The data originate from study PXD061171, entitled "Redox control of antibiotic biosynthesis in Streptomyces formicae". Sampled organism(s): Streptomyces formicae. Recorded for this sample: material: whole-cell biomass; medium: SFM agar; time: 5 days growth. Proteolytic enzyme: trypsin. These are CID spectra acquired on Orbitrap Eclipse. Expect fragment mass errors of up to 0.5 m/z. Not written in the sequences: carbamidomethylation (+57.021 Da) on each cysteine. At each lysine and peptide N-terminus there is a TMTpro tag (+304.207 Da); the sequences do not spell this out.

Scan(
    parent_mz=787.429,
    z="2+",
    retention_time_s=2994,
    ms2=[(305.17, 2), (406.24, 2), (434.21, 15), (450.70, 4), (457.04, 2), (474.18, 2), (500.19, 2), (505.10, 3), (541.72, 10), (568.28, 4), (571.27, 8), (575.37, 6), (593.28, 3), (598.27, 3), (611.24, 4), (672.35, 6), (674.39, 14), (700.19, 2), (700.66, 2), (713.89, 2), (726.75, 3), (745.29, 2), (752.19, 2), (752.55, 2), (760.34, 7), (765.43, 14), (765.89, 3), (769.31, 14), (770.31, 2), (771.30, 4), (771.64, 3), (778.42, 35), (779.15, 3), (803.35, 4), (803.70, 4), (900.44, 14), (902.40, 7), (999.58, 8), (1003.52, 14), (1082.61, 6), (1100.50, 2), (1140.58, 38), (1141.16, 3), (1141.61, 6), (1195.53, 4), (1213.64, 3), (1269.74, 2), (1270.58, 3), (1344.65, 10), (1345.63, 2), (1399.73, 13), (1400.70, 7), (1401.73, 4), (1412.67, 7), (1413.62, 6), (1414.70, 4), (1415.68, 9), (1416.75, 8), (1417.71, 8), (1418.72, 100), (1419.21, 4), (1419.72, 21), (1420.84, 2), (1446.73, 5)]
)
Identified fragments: y4 at 474.18 | y5 at 575.37 | y6 at 674.39 | y7 at 803.35 | y8 at 902.40 | y9 at 1003.52 | y10 at 1140.58 | b1 at 434.21 | b2 at 571.27 | b3 at 672.35 | b4 at 771.30 | b5 at 900.44 | b6 at 999.58 | b7 at 1100.50 | b8 at 1213.64 | b9 at 1270.58 | b10 at 1399.73 | b7-H2O at 1082.61 | b7-H2O++ at 541.72 | a1 at 406.24 | precursor-H2O++ at 778.42 | b10 isotope at 1400.70
Proposed peptide: EHTVEVTLGER
Confidence: 0.99
Alternative assignments: n/a
Modifications: only the fixed ones; Monoisotopic mass: 1572.8432 Da; Intensity explained: 43%; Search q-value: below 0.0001; From protein: Putative protease (KY5_3968c, A0A291QBV5); Protein positions: 493-503; Organism: Streptomyces formicae; Precursor neutral mass: 1572.843 Da